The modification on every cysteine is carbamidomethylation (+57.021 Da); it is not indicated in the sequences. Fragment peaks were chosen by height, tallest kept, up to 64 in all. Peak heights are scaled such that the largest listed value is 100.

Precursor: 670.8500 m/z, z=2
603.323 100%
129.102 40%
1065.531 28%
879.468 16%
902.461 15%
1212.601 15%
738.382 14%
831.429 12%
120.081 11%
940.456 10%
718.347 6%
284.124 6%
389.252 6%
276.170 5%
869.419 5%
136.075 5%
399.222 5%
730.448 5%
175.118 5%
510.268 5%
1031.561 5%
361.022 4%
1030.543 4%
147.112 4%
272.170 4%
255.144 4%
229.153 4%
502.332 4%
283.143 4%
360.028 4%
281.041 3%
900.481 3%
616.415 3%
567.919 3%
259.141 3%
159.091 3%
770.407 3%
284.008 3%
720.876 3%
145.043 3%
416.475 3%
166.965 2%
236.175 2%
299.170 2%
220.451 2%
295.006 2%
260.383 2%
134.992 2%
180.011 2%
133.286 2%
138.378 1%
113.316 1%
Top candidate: KFYALDPSFPR (prob. 99%)
Mods: none; Precursor mass error: -5.2 ppm; Share of listed intensity explained: 56%; Protein match: RNA cytosine C(5)-methyltransferase NSUN2 (NSUN2, Q08J23)
Annotation:
* 175.118 = y1
* 272.170 = y2
* 603.323 = y5
* 718.347 = y6
* 831.429 = y7
* 902.461 = y8
* 1065.531 = y9
* 1212.601 = y10
* 276.170 = b2
* 510.268 = b4
* 738.382 = b6
* 255.144 = y2-NH3
* 259.141 = b2-NH3
* 120.081 = imm F
* 136.075 = imm Y

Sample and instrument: The sample was obtained from Homo sapiens. The technique used to fragment the peptides was HCD.